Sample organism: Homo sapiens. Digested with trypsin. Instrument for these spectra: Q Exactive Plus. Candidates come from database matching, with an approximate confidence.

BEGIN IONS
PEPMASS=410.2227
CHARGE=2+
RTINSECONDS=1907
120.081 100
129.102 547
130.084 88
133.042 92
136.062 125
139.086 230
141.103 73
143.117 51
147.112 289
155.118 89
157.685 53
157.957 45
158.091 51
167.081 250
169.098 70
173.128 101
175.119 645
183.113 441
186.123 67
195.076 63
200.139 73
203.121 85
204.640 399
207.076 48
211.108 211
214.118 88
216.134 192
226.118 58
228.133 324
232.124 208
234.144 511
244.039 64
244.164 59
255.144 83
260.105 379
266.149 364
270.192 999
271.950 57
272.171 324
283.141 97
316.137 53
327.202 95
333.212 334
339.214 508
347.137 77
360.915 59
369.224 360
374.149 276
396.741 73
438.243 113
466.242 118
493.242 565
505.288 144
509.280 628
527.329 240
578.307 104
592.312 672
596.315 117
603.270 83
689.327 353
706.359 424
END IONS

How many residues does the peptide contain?
Residue count: 7.

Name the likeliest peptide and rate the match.
1. LNVC(+57.02)VSK (confident)

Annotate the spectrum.
ion	m/z
y1	147.112
y2	234.144
y3	333.212
y4	493.242
y5	592.312
y6	706.359
b2	228.133
b3	327.202
y1-18	129.102
y1-17	130.084
y2-18	216.134
y6-17	689.327
b2-17	211.108
a2	200.139
internal-C(+57.02)VS	347.137
internal-NVC(+57.02)	374.149
immonium C(cam)	133.042

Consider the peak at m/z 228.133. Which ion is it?
That's b2 at m/z 228.133, in other words the first 2 residues (LN), charge 1+.

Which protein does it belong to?
Heterogeneous nuclear ribonucleoprotein L-like (HNRNPLL, Q8WVV9), residues 402 to 408; number of other genes with the same peptide: 1.

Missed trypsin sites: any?
No, none.